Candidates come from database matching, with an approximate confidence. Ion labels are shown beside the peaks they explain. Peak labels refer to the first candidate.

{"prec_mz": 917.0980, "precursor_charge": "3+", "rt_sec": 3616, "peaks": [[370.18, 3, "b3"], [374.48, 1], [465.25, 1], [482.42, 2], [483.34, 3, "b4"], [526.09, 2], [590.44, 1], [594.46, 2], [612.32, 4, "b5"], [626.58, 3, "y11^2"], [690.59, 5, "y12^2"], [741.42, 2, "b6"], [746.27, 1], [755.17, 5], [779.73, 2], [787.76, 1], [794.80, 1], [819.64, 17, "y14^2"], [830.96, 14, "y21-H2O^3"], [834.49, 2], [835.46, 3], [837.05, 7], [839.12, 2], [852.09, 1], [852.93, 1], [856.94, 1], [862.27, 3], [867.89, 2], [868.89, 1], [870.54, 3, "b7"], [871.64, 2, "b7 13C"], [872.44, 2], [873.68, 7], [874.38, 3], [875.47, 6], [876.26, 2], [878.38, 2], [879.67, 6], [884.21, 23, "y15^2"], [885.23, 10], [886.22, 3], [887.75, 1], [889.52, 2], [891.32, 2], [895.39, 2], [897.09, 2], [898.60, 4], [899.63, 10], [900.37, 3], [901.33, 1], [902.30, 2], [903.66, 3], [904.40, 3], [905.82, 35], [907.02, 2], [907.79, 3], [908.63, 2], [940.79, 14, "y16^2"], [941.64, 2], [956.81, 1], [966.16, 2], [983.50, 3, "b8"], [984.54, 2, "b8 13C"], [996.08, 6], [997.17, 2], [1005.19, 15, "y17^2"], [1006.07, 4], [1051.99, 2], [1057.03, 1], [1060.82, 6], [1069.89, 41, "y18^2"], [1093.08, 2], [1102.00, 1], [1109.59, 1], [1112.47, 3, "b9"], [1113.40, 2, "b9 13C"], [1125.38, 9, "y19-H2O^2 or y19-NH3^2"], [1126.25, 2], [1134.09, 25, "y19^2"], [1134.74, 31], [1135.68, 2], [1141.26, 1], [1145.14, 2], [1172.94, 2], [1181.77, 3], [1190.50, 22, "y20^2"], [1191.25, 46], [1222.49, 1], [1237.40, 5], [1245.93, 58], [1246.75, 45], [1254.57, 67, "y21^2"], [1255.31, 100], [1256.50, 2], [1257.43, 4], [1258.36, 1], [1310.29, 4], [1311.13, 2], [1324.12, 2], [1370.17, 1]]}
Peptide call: IQQLEEELEEEQSNSEMLTDKAR (prob. 0.99)
Modifications: none
Formula: C112H185N31O47S
Calculated mass: 2748.2760 Da
Error: -1.4 ppm
Cleavages seen: 10 of 22
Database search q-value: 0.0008

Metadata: Sample species: Magallana gigas. Sample conditions: material: gill mitochondria. Digest: trypsin. Fragmentation was done with CID. Fragment masses are of low resolution, good to about 0.5 m/z.